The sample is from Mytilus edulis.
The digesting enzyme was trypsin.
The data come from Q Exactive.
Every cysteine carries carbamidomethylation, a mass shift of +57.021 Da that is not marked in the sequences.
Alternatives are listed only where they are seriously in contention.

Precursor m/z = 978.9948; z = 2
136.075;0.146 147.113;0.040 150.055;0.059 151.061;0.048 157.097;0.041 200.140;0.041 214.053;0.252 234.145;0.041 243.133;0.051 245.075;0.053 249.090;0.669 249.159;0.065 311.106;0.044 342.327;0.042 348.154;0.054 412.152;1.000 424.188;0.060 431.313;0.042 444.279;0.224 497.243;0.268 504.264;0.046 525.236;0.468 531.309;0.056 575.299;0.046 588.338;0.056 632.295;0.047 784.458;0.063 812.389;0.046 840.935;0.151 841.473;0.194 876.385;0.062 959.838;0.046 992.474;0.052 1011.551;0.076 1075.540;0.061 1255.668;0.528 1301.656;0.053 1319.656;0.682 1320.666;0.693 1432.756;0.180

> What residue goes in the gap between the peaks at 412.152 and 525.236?
Difference 113.084, in line with leucine or isoleucine (L/I) (residue mass 113.084).

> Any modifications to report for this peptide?
Yes (oxidation on M2 and oxidation on M9).

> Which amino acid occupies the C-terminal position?
Lysine [K].

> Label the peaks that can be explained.
y1: 147.113
y2: 234.145
y4: 444.279
y5: 531.309
y6: 588.338
y8: 784.458
y9: 841.473
y11: 1075.540
y13: 1319.656
y14: 1432.756
b2: 249.090
b3: 412.152
b4: 525.236
y13-CH4SO: 1255.668
y13-H2O: 1301.656
b3-CH4SO: 348.154
a4: 497.243
VG internal: 157.097
M[+15.9949]Y internal: 311.106
M[+15.9949]YI internal: 424.188
imm(Y): 136.075
y13+i: 1320.666

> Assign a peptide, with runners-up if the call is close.
TM[+15.9949]YIIPFSM[+15.9949]GPVGSPLSK
P(correct): 99%